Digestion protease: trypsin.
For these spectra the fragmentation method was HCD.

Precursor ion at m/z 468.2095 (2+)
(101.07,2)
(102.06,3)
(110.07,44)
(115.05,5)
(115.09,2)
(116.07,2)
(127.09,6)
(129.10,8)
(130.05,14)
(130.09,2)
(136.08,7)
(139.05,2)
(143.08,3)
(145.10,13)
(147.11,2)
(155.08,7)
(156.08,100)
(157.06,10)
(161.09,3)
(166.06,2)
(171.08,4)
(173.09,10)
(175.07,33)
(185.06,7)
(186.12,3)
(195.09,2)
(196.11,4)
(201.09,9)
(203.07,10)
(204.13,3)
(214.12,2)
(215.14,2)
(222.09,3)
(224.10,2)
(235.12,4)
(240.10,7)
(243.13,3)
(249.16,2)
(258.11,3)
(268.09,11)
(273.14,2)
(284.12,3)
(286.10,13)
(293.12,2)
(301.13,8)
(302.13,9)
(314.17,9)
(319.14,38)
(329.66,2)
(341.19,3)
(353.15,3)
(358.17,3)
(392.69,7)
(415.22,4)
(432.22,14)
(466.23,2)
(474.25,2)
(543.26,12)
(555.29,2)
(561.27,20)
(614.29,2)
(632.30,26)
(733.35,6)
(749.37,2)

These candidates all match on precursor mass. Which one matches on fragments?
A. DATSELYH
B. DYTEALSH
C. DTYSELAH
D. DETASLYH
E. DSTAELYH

E: DSTAELYH.

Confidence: confident
Ion assignments: 102.06 -> Imm-E | 110.07 -> Imm-H | 136.08 -> Imm-Y | 145.10 -> internal-TA-CO | 155.08 -> internal-TA-H2O | 156.08 -> y1 | 173.09 -> internal-TA | 175.07 -> a2 | 185.06 -> b2-H2O | 201.09 -> internal-AE | 203.07 -> b2 | 215.14 -> internal-EL-CO | 243.13 -> internal-EL | 284.12 -> internal-TAE-H2O | 286.10 -> b3-H2O | 301.13 -> y2-H2O | 302.13 -> internal-TAE | 314.17 -> internal-AEL | 319.14 -> y2 | 358.17 -> y6-H2O(2+) | 415.22 -> internal-TAEL | 432.22 -> y3 | 543.26 -> y4-H2O | 561.27 -> y4 | 614.29 -> y5-H2O | 632.30 -> y5 | 733.35 -> y6